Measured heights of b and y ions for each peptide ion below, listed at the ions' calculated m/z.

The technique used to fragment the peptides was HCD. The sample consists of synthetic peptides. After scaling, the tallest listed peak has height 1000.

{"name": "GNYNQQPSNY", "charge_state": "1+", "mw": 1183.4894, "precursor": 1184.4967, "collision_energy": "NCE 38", "data": [[172.072,1000,"b2"],[182.081,144,"y1"],[296.124,729,"y2"],[335.135,812,"b3"],[383.156,354,"y3"],[449.178,544,"b4"],[480.209,892,"y4"],[577.237,691,"b5"],[705.295,68,"b6"]]}

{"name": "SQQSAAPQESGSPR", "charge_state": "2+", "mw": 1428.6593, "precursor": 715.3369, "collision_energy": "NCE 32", "data": [[175.119,20,"y1"],[216.098,301,"b2"],[272.172,55,"y2"],[344.156,101,"b3"],[359.204,17,"y3"],[416.225,31,"y4"],[429.209,94,"y8^2+"],[431.188,46,"b4"],[464.728,9,"y9^2+"],[502.226,35,"b5"],[503.257,97,"y5"],[573.263,42,"b6"],[607.792,17,"y12^2+"],[632.300,41,"y6"],[760.358,26,"y7"],[857.411,1000,"y8"],[928.448,389,"y9"],[999.485,200,"y10"],[1086.517,299,"y11"],[1214.576,167,"y12"]]}

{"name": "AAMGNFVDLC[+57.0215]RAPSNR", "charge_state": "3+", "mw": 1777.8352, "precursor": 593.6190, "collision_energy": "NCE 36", "data": [[143.081,107,"b2"],[175.119,297,"y1"],[274.122,35,"b3"],[350.696,16,"y6^2+"],[430.711,18,"y7^2+"],[473.247,127,"y4"],[487.253,621,"y8^2+"],[544.284,110,"y5"],[544.767,269,"y9^2+"],[594.301,354,"y10^2+"],[667.835,331,"y11^2+"],[724.857,195,"y12^2+"],[753.368,1000,"y13^2+"],[818.888,451,"y14^2+"],[854.406,61,"y15^2+"]]}

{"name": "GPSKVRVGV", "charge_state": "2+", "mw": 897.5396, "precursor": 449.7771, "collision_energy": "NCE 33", "data": [[118.086,26,"y1"],[155.081,390,"b2"],[175.108,47,"y2"],[242.114,130,"b3"],[274.176,26,"y3"],[313.193,144,"b6^2+"],[329.224,69,"y6^2+"],[362.727,50,"b7^2+"],[370.208,33,"b4"],[372.740,86,"y7^2+"],[391.238,73,"b8^2+"],[421.266,397,"y8^2+"],[430.277,285,"y4"],[469.277,38,"b5"],[529.346,732,"y5"],[625.378,30,"b6"],[657.441,411,"y6"],[724.446,11,"b7"],[744.473,1000,"y7"],[781.468,12,"b8"],[841.525,7,"y8"]]}

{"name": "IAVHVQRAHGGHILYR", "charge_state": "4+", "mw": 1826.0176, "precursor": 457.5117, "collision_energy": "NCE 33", "data": [[175.119,181,"y1"],[185.128,185,"b2"],[318.175,23,"y8^3+"],[338.182,100,"y2"],[351.208,49,"y5^2+"],[393.888,20,"y10^3+"],[408.230,69,"y7^2+"],[421.899,28,"b12^3+"],[436.574,59,"y11^3+"],[451.266,317,"y3"],[469.597,221,"y12^3+"],[476.759,92,"y8^2+"],[512.278,48,"y9^2+"],[515.283,1000,"y13^3+"],[548.306,401,"y14^3+"],[563.815,42,"b11^2+"],[564.350,139,"y4"],[571.985,527,"y15^3+"],[590.328,48,"y10^2+"],[632.344,112,"b12^2+"],[654.358,164,"y11^2+"],[703.892,364,"y12^2+"],[772.421,104,"y13^2+"],[815.452,50,"y7"]]}

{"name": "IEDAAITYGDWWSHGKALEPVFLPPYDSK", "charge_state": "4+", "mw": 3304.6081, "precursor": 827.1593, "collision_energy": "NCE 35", "data": [[147.113,33,"y1"],[234.145,95,"y2"],[243.134,200,"b2"],[305.148,5,"y5^2+"],[349.172,37,"y3"],[353.674,81,"y6^2+"],[358.161,173,"b3"],[410.216,15,"y7^2+"],[429.198,54,"b4"],[500.235,99,"b5"],[512.235,26,"y4"],[535.296,5,"y14^3+"],[581.811,18,"y10^2+"],[609.288,156,"y5"],[613.319,13,"b6"],[706.341,1000,"y6"],[714.367,14,"b7"],[810.402,8,"y21^3+"],[819.425,94,"y7"],[899.480,13,"y16^2+"],[942.996,13,"y17^2+"],[966.493,86,"y8"],[986.488,8,"b26^3+"],[1065.562,23,"y9"],[1162.614,77,"y10"],[1215.100,13,"y21^2+"],[1291.657,15,"y11"],[1296.632,12,"y22^2+"],[1347.155,17,"y23^2+"],[1403.697,17,"y24^2+"],[1404.741,11,"y12"]]}

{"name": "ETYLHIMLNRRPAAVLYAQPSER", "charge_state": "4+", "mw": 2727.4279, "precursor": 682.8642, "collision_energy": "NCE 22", "data": [[175.119,25,"y1"],[231.098,30,"b2"],[244.627,198,"y4^2+"],[308.656,30,"y5^2+"],[344.175,46,"y6^2+"],[391.194,19,"y3"],[394.161,17,"b3"],[425.706,56,"y7^2+"],[488.246,1000,"y4"],[589.323,28,"b15^3+"],[616.305,288,"y5"],[627.017,62,"b16^3+"],[681.372,184,"b17^3+"],[687.342,153,"y6"],[695.718,27,"y18^3+"],[705.051,348,"b18^3+"],[741.404,84,"y19^3+"],[747.737,445,"b19^3+"],[779.099,63,"y20^3+"],[833.453,165,"y21^3+"],[850.405,54,"y7"],[867.136,23,"y22^3+"],[883.480,43,"b15^2+"],[940.022,154,"b16^2+"],[1021.554,147,"b17^2+"],[1057.072,127,"b18^2+"],[1121.102,68,"b19^2+"]]}

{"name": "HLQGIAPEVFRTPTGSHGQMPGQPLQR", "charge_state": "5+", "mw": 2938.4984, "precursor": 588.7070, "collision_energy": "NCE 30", "data": [[175.119,73,"y1"],[251.150,227,"b2"],[257.161,267,"y4^2+"],[275.161,13,"b5^2+"],[303.178,78,"y2"],[379.209,36,"b3"],[398.227,15,"y7^2+"],[416.262,125,"y3"],[436.230,104,"b4"],[513.314,1000,"y4"],[549.314,150,"b5"],[610.320,15,"b17^3+"],[620.352,128,"b6"],[629.327,58,"b18^3+"],[641.373,9,"y5"],[672.013,501,"b19^3+"],[698.694,13,"y19^3+"],[715.693,232,"b20^3+"],[723.896,10,"b13^2+"],[741.708,25,"y20^3+"],[747.368,27,"y14^2+"],[767.052,112,"b22^3+"],[774.059,77,"y21^3+"],[795.447,81,"y7"],[809.738,35,"b23^3+"],[846.447,33,"b8"],[926.488,13,"y8"],[1007.516,39,"b19^2+"],[1073.036,31,"b20^2+"]]}